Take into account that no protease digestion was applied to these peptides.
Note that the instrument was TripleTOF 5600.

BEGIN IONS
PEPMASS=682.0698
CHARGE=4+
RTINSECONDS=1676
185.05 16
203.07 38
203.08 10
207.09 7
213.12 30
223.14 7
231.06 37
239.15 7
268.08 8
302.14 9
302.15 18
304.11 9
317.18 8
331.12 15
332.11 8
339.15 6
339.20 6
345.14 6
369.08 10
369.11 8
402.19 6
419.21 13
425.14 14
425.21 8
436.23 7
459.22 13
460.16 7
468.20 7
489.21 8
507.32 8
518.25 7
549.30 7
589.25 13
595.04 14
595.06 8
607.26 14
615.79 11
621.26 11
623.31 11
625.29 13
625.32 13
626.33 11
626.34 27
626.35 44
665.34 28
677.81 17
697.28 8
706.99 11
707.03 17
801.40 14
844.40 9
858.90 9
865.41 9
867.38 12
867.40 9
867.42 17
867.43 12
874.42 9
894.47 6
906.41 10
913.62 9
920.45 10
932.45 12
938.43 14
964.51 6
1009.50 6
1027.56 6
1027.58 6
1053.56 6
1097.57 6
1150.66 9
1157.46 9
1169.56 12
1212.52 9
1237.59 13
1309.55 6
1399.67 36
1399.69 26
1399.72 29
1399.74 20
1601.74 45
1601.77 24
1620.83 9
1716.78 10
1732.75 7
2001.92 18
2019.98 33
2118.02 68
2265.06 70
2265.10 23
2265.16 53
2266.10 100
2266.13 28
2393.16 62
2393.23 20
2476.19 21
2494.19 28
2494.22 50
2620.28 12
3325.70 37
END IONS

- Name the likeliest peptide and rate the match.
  {"DDTQFVRFDSDAASQRMEPRAPW": "99%"}

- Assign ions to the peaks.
  a2 at 203.07; b2 at 231.06; y2 at 302.15; a3 at 304.11; b3 at 332.11; int. DTQ at 345.14; int. RFD at 419.21; b4 at 460.16; b5-H2O at 589.25; b5 at 607.26; y5 at 626.34; precursor-NH3^4 at 677.81; y18^3 at 707.03; y14^2 at 801.40; b7-H2O at 844.40; y15^2 at 858.90; b16^2 at 920.45; y16^2 at 932.45; b8 at 1009.50; b21^2 at 1212.52; b11-NH3 at 1309.55; y12 at 1399.69; y14 at 1601.74; y15 at 1716.78; y17-H2O at 2001.92; y17 at 2019.98; y19 at 2266.10

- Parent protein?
  HLA class I histocompatibility antigen, A alpha chain (HLA-A, P04439), residues 53 to 75.

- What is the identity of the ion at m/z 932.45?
  The m/z 932.45 peak is y16^2, meaning the last 16 residues (FDSDAASQRMEPRAPW), charge 2+.

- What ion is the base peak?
  For m/z 2266.10, the assignment is y19: the last 19 residues (FVRFDSDAASQRMEPRAPW), charge 1+.